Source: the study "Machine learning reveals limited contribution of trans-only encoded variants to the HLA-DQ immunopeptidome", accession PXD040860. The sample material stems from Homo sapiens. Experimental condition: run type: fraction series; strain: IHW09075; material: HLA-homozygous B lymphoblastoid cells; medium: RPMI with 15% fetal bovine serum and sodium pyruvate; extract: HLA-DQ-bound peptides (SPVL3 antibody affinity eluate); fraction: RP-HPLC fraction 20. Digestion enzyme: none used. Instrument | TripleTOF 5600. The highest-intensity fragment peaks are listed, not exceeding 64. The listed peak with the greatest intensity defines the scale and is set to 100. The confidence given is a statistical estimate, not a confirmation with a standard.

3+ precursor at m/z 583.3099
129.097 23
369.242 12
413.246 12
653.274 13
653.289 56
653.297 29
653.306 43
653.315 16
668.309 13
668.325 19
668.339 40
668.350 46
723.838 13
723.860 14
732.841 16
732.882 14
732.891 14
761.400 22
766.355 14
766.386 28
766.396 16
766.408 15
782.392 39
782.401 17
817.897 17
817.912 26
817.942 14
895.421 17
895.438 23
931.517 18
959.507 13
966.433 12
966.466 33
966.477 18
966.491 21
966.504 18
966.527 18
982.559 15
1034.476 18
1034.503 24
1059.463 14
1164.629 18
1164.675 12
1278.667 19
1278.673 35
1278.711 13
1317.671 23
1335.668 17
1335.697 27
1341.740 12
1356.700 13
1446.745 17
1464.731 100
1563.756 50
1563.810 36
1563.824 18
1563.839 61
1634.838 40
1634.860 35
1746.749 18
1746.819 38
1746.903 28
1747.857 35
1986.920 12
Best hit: IAVEGPSKAEISFEDR
Chance of being right: 0.99
Calculated monoisotopic mass: 1746.8788 Da
Share of listed intensity explained: 36%
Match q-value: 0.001
Organism: Homo sapiens
Order taken from the database: P6-K8, S12-R16
Explained peaks: 413.246 (b4); 653.289 (y5); 668.325 (y12(2+)); 723.838 (y13-H2O(2+)); 732.841 (y13(2+)); 766.386 (y6); 782.392 (y14(2+)); 817.912 (y15(2+)); 895.421 (y7); 966.466 (y8); 982.559 (b10); 1164.629 (b12-H2O); 1278.667 (y11); 1317.671 (y12-H2O); 1335.668 (y12); 1446.745 (y13-H2O); 1464.731 (y13); 1563.756 (y14); 1634.838 (y15)